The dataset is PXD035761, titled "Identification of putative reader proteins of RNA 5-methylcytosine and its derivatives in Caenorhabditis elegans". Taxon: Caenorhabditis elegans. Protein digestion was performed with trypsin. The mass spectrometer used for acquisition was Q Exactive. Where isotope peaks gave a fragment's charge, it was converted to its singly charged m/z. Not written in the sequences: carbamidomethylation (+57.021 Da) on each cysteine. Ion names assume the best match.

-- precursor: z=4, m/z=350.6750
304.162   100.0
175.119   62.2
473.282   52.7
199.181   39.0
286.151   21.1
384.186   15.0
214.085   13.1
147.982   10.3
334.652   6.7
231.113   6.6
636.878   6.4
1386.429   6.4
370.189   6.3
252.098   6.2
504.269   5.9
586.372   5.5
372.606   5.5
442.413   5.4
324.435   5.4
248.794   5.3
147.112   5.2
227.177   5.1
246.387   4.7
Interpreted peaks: 175.119 [y1]; 304.162 [y2]; 334.652 [b5++]; 384.186 [b6++]; 286.151 [y2-H2O]; 231.113 [b2-CH4SO]
Suggested sequence: FM(ox)HVHVESIER
Estimated probability: 0.98
Other possibilities: none found
Precursor mass error: -0.4 ppm; Explained intensity: 53%; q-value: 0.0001; Precursor neutral mass: 1398.671 Da